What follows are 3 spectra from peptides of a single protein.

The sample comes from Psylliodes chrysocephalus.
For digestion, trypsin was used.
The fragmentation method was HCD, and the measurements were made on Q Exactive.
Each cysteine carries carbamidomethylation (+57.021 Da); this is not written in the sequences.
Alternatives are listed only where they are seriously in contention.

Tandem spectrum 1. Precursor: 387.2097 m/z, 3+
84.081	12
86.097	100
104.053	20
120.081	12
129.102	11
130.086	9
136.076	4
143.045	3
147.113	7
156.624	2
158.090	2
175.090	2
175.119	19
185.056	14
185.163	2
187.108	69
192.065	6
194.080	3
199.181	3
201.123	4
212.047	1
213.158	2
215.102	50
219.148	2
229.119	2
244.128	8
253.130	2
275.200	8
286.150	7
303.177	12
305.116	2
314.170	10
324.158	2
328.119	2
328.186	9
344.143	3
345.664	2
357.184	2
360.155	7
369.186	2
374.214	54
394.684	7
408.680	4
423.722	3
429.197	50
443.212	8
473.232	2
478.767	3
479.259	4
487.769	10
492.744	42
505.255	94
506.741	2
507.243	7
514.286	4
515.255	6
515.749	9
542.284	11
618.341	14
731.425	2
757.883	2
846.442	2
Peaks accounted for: y1 at 175.119, y2 at 303.177, y3 at 374.214, y4 at 505.255, y4(2+) at 253.130, y5 at 618.341, y6 at 731.425, y7 at 846.442, y7(2+) at 423.722, b2 at 215.102, b3 at 314.170, b4 at 429.197, b5 at 542.284, y1-17 at 158.090, y2-17 at 286.150, y3-17 at 357.184, y9-17(2+) at 514.286, a2 at 187.108, internal-DI-28 at 201.123, internal-DI at 229.119, internal-VDI at 328.186, imm(L/I) at 86.097, imm(M) at 104.053
Candidate: DVVDIIMAQR
Match probability: 99%

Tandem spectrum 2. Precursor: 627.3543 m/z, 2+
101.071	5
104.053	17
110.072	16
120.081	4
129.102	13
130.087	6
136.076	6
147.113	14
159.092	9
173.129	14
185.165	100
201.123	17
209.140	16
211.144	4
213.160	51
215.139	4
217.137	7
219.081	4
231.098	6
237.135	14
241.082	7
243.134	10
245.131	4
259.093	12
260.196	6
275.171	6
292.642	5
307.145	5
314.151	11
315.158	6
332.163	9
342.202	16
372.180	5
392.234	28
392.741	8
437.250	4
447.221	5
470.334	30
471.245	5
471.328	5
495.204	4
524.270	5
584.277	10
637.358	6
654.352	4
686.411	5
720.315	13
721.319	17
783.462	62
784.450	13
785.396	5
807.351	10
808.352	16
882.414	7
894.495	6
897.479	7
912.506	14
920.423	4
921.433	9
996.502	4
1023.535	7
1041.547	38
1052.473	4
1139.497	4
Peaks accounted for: y1 at 147.113, y2 at 260.196, y4 at 470.334, y6 at 686.411, y7 at 783.462, y7(2+) at 392.234, y8 at 912.506, y9 at 1041.547, b2 at 213.160, b3 at 342.202, b4 at 471.245, y1-18 at 129.102, y1-17 at 130.087, y8-18 at 894.495, y9-18 at 1023.535, a2 at 185.165, internal-PL at 211.144, internal-IE-28 at 215.139, internal-EE-28 at 231.098, internal-EE-18 at 241.082, internal-IE at 243.134, internal-EE at 259.093, internal-PSEPL at 524.270, internal-PSEPLI at 637.358
Candidate: VIEEPSEPLIK
Match probability: 99%
Probable co-eluting peptide: LSMLSPQGMCK (2+, m/z 626.30): b2 at 201.123, y2 at 307.145, b3 at 332.163, y4 at 495.204, y6 at 720.315, y7 at 807.351

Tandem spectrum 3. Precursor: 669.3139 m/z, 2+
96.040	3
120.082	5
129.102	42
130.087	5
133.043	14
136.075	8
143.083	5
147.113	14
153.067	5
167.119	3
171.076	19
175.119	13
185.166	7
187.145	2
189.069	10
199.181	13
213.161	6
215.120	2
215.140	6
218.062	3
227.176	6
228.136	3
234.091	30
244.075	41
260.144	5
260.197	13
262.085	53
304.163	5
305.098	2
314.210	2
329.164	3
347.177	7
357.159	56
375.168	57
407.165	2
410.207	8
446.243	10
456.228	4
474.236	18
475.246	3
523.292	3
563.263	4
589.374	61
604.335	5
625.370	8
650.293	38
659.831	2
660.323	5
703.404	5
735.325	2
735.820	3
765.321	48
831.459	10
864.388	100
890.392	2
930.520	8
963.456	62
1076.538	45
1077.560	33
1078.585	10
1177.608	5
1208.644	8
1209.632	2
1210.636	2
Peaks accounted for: y1 at 175.119, y2 at 304.163, y4 at 563.263, y5 at 650.293, y6 at 765.321, y7 at 864.388, y8 at 963.456, y9 at 1076.538, b2 at 262.085, b3 at 375.168, b4 at 474.236, b2-18 at 244.075, b3-18 at 357.159, b4-18 at 456.228, a1 at 133.043, a2 at 234.091, a3 at 347.177, a4 at 446.243, internal-LV-28 at 185.166, internal-TL-28 at 187.145, internal-LV at 213.161, internal-TL at 215.140, internal-TLV at 314.210
Candidate: CTLVVDSQMER
Match probability: 99%

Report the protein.
Uncharacterized protein (PSYICH_LOCUS10826, A0A9P0CZT8).

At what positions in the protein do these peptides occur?
CTLVVDSQMER (130-140), DVVDIIMAQR (146-155), VIEEPSEPLIK (457-467).

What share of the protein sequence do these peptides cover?
The coverage comes to 32 of 617 residues, or 5%.